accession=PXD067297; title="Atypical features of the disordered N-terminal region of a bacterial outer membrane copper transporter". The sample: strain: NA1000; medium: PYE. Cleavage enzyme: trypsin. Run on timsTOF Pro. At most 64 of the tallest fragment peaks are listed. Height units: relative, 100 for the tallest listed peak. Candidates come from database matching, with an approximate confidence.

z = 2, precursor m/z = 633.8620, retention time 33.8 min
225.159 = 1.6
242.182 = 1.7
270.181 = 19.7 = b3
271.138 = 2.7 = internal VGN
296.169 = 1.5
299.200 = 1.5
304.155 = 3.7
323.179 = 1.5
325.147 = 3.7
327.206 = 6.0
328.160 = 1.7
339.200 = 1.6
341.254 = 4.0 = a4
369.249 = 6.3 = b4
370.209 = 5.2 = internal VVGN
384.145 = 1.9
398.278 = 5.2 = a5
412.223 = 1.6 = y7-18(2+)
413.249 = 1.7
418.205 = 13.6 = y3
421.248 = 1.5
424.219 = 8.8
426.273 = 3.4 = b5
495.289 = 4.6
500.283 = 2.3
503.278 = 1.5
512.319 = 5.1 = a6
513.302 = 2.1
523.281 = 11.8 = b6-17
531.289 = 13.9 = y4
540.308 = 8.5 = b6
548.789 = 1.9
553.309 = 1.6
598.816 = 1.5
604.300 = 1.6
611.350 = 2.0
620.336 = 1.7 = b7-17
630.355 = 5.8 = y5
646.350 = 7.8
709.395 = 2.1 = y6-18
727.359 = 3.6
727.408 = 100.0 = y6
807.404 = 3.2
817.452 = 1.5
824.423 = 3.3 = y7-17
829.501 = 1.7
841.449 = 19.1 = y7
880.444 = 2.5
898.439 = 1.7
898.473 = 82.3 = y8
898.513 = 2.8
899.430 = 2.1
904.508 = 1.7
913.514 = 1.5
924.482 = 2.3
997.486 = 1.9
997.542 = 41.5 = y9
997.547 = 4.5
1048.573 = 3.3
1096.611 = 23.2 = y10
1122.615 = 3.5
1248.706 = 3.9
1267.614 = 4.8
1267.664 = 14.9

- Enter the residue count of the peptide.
  A total of 12 residues.

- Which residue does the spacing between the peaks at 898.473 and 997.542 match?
  Subtraction gives 99.069, which matches the residue mass of valine (V) (99.068).

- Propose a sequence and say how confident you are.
  GIVVGNPVLNER [99%]

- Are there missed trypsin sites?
  Zero missed sites.

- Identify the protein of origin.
  Cell shape-determining protein MreC (mreC, B8H610), residues 156 to 167.

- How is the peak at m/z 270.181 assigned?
  The identity of the m/z 270.181 peak is b3: the first 3 residues (GIV), charge 1+.